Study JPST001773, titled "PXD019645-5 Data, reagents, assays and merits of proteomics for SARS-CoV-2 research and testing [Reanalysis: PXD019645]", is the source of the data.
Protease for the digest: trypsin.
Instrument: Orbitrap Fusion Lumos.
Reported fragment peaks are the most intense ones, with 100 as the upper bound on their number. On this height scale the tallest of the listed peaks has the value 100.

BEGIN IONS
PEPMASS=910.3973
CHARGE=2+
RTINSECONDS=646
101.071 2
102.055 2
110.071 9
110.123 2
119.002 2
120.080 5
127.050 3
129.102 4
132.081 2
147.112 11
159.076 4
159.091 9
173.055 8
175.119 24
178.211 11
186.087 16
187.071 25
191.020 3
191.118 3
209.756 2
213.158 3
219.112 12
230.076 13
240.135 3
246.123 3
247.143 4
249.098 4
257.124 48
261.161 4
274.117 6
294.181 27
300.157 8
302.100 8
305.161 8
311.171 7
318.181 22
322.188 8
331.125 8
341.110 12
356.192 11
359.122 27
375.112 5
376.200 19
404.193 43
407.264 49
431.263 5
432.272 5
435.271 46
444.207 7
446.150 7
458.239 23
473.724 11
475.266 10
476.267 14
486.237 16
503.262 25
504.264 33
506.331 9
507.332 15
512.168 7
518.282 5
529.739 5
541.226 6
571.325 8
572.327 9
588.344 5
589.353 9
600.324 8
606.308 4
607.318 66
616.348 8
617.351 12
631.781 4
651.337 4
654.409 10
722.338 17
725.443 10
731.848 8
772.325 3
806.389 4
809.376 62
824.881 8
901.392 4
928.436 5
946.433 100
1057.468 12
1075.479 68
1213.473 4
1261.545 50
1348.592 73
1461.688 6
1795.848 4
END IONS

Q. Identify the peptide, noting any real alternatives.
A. GDGELSWEHSDGDIFR
Confidence: 99%

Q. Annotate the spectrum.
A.
102.06  Imm-E
110.07  Imm-H
120.08  Imm-F
159.08  int(GE-CO)
159.09  Imm-W
173.06  b2
175.12  y1
187.07  int(GE)
230.08  b3
246.12  int(SW-CO)
261.16  int(IF)
274.12  int(SW)
300.16  int(GEL)
302.10  int(DGE)
305.16  y2-NH3
322.19  y2
331.13  a4
341.11  b4-H2O
359.12  b4
375.11  int(SDGD)
435.27  y3
473.72  y8++
529.74  y9-NH3++
541.23  b6-H2O
607.32  y5
722.34  y6
809.38  y7
901.39  prec-H2O++
928.44  y8-H2O
946.43  y8
1057.47  y9-H2O
1075.48  y9
1213.47  b11
1261.55  y10
1348.59  y11
1461.69  y12